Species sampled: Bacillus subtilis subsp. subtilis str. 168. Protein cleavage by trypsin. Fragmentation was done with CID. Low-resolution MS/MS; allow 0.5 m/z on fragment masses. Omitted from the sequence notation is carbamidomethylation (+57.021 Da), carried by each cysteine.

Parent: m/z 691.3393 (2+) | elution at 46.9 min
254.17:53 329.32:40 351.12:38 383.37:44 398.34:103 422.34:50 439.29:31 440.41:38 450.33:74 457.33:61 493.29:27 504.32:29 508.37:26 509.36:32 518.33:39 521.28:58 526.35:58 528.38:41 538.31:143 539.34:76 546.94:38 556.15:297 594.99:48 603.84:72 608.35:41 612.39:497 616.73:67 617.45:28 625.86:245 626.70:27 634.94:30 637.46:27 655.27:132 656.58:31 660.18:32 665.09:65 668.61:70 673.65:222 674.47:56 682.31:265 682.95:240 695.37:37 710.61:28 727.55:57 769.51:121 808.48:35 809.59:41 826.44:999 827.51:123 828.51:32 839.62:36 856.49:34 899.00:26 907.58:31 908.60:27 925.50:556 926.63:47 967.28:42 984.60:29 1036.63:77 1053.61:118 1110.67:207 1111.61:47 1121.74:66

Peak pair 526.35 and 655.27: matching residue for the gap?
The distance between the peaks is 128.92, which fits the residue mass of glutamate (E), 129.04.

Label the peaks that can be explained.
y3 +HEL = 398.34 | y4 +Q = 526.35 | y5 +E = 655.27 | y6 +N = 769.51 | y7 +G = 826.44 | y8 +V = 925.50 | y9 +Q = 1053.61 | y10 +G = 1110.67 | y10++ = 556.15 | y11++ +I = 612.39 | b4 = 329.32 | b5 +Q = 457.33 | b8 +VGN = 727.55 | b9 +E = 856.49 | b10 +Q = 984.60 | b11 +H = 1121.74 | b12++ +E = 625.86 | y4-H2O = 508.37 | y4-NH3 = 509.36 | y5-H2O = 637.46 | y7-H2O = 808.48 | y8-H2O = 907.58 | y9-NH3 = 1036.63 | b3-H2O = 254.17 | b5-H2O = 439.29 | b5-NH3 = 440.41 | b6-H2O = 538.31 | a6 = 528.38 | parent-H2O++ = 682.31 | y7 13C = 827.51 | y8 13C = 926.63 | y10 13C = 1111.61

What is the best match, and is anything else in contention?
1. ASIGQVGNEQHEL	almost certain

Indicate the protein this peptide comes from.
Large ribosomal subunit protein uL2 (rplB, P42919), residues 190 to 202.

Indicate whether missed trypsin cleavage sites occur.
None.

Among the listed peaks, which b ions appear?
b4, b5, b8, b9, b10, b11 and b12.